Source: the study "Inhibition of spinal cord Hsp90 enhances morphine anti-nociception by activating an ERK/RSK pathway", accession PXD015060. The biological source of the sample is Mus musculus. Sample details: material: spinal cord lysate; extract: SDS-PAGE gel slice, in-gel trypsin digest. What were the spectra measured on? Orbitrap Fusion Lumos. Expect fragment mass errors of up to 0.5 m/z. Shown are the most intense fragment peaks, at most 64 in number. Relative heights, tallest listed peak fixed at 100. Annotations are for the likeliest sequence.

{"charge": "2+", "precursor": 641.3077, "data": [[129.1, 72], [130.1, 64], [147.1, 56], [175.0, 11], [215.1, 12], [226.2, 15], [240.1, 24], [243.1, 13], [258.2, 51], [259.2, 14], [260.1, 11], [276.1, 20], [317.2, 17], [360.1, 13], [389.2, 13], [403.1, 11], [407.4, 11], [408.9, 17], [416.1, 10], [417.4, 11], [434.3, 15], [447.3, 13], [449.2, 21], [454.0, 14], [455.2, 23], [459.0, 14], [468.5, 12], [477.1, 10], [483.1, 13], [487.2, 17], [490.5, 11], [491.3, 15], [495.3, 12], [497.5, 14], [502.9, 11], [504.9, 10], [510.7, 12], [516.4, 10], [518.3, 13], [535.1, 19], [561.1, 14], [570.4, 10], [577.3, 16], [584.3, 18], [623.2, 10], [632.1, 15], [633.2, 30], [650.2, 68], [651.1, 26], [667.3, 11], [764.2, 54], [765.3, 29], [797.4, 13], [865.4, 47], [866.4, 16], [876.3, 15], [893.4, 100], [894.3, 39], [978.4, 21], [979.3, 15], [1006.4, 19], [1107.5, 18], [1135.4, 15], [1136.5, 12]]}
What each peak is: y1 = 147.1, y3 = 389.2, y6 = 764.2, b5 = 633.2, b7 = 893.4, b9 = 1135.4, y1-H2O = 129.1, b2-H2O = 258.2, b7-NH3 = 876.3, y2 or b2 = 276.1, y4 or b4 = 518.3, y8 or b8 = 1006.4, y6 M+1 = 765.3, b7 M+1 = 894.3, b9 M+1 = 1136.5
Putative peptide: M[Oxidation]KELDMEIEK, probability 85% / MKELDM[Oxidation]EIEK, probability 10% / KM[Oxidation]ELDMEIEK, probability 5%
Modifications: oxidation on M1
Backbone bonds with an ion: 4 of 9
From protein: Ras association domain-containing protein 9 (Rassf9, Q8K342)
Protein positions: 204-213
Organism: Mus musculus
Order not shown by the fragments: M1-L4, M6-E7, I8-E9